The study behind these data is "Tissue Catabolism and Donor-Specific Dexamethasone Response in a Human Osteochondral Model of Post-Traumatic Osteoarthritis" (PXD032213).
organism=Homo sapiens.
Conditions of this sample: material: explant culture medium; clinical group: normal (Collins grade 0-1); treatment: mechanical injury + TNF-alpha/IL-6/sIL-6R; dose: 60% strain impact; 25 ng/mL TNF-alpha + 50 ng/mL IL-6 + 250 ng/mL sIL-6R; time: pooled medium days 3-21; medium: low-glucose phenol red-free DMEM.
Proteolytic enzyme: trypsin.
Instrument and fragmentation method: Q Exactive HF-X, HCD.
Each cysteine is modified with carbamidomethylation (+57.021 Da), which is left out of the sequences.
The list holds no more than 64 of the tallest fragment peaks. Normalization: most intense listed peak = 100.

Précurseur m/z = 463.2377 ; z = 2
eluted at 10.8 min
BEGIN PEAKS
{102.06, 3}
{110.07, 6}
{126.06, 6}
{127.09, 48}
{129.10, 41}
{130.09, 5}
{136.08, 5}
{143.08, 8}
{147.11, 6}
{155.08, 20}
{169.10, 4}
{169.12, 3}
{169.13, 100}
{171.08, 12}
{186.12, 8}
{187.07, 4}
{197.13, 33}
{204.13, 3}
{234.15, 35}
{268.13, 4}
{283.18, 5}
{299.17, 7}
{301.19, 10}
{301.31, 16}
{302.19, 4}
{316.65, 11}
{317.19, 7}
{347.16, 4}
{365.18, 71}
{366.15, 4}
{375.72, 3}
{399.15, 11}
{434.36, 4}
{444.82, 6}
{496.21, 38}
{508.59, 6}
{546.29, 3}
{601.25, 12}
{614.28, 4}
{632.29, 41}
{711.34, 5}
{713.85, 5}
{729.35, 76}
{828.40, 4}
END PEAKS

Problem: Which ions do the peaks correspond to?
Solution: y1 = 147.11; y2 = 234.15; y6 = 632.29; y6^2+ = 316.65; y7 = 729.35; y7^2+ = 365.18; b2 = 197.13; y1-18 = 129.10; y1-17 = 130.09; y6-18 = 614.28; y7-18 = 711.34; a2 = 169.13; int(PG-28) = 127.09; int(PG) = 155.08; int(GE) = 187.07; int(PGED) = 399.15; int(PPGED) = 496.21; imm(E) = 102.06

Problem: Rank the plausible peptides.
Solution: PVPPGEDSK
Confidence in the match: 0.99

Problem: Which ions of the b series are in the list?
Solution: b2.

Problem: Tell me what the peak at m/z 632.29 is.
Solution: The ion y6 gives the peak at m/z 632.29; it corresponds to the last 6 residues (PGEDSK), charge 1+.

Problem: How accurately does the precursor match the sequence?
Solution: From the calculated m/z, 463.2349, an error of +6.0 ppm follows.